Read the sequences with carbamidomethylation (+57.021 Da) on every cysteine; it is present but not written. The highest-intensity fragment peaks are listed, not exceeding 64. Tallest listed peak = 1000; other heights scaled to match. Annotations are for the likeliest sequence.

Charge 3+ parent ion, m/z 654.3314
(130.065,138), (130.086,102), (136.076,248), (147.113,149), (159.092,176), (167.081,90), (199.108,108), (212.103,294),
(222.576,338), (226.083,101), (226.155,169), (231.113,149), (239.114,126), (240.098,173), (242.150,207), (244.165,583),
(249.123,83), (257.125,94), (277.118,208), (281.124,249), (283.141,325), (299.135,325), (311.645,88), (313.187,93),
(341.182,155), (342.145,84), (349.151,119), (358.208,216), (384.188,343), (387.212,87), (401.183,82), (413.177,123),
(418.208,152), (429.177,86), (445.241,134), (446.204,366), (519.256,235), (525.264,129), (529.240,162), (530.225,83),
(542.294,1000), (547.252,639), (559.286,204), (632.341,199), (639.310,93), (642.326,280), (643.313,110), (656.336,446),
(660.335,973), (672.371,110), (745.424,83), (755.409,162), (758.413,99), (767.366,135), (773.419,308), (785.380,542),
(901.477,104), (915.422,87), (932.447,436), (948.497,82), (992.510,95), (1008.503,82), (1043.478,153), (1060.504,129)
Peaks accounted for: y1 = 147.113, y2 = 244.165, y3 = 358.208, y4 = 445.241, y5 = 542.294, y6 = 656.336, y7 = 785.380, y8 = 932.447, y9 = 1060.504, b2 = 199.108, b4 = 384.188, b5 = 547.252, b6 = 660.335, b7 = 773.419, b8 = 901.477, y1-NH3 = 130.086, y2-H2O = 226.155, y3-NH3 = 341.182, y5-NH3 = 525.264, y6-NH3 = 639.310, y7-H2O = 767.366, y8-NH3 = 915.422, y9-NH3 = 1043.478, b5-H2O = 529.240, b5-NH3 = 530.225, b6-H2O = 642.326, b6-NH3 = 643.313, b7-H2O = 755.409, a5 = 519.256, a6 = 632.341, a7 = 745.424, int(PN) = 212.103, int(LQ) = 242.150, int(FE-CO) = 249.123, int(QQ) = 257.125, int(FE) = 277.118, int(NPS-H2O) = 281.124, int(PNA) = 283.141, int(NPS) = 299.135, int(NAY) = 349.151, int(NPSN) = 413.177, int(PNAY) = 446.204, int(PNAYI) = 559.286, int(PNAYIL) = 672.371, Y immonium = 136.076
Rank 1: TPNAYILQQFENPSNPK
P(correct): 0.99
Modified residues: none; Elemental formula: C88H133N23O28; Mass error: +1.7 ppm; Matched intensity: 83%; Protein match: Cysteine synthase (KK1_007720, A0A151U6W7); Measured neutral mass: 1959.972 Da; Order taken from the database: T1-P2, N3-A4

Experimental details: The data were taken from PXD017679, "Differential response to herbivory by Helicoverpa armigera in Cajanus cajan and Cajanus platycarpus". The sample under study is from Cajanus cajan. Experimental condition: material: leaf. Proteolysis: trypsin. The instrument in this experiment was Q Exactive HF.